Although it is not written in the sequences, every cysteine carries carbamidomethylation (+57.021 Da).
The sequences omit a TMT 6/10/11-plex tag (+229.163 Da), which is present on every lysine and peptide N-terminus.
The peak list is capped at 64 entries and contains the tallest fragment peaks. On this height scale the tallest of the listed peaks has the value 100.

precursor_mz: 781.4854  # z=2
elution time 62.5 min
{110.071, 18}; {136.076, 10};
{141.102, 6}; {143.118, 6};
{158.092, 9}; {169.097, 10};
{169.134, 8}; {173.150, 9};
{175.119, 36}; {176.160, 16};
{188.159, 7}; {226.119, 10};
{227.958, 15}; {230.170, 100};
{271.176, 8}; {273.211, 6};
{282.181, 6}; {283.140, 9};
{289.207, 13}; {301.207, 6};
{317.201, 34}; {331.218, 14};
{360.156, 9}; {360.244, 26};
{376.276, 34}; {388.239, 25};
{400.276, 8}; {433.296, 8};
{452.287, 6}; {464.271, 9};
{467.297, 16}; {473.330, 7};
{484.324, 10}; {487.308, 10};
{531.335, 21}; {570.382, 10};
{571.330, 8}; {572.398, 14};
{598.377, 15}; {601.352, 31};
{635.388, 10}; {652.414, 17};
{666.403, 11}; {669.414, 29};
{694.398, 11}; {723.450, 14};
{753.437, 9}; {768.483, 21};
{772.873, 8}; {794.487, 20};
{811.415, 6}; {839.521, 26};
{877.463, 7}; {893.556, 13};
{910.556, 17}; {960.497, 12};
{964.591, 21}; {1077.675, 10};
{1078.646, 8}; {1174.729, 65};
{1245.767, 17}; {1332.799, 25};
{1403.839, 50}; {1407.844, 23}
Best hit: SAPLAVAAPAPVLR (confidence 99%)
Mods: only the fixed ones | Theoretical neutral mass: 1560.9555 Da | Cleavages seen: 10 of 13 | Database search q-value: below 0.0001 | Source protein: Ccp84Ae (Ccp84Ae, O97062) | Position in protein: 175-188 | Precursor neutral mass: 1560.956 Da | Order taken from the database: P9-A10, P11-L13
Explained peaks:
230.170,whole tag
1174.729,y(12)
175.119,y(1)
317.201,b(1)
669.414,b(5)
360.244,a(2)
839.521,b(7)
388.239,b(2)
964.591,y(10)
768.483,b(6)
794.487,y(8)
1245.767,y(13)
652.414,y(6)
910.556,b(8)
467.297,y(4)-NH3
598.377,b(4)
723.450,y(7)
893.556,y(9)
289.207,a(1)
484.324,y(4)
169.097,int. AP
570.382,a(4)
1077.675,y(11)
635.388,y(6)-NH3
158.092,y(1)-NH3
1078.646,b(10)
271.176,y(2)-NH3
282.181,int. APL
452.287,int. PLAVA
141.102,int. AP-CO

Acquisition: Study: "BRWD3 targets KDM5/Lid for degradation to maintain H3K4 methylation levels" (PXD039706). Species of origin: Drosophila melanogaster. Sample details: material: embryos; time: 18-24 h after egg laying; extract: anti-HA immunoprecipitation; mixed conditions: BRWD3-HA IP and Oregon-R control IP, 3 replicates each. Enzyme used for proteolysis: trypsin. The instrument was Orbitrap Fusion, and the fragmentation method was HCD.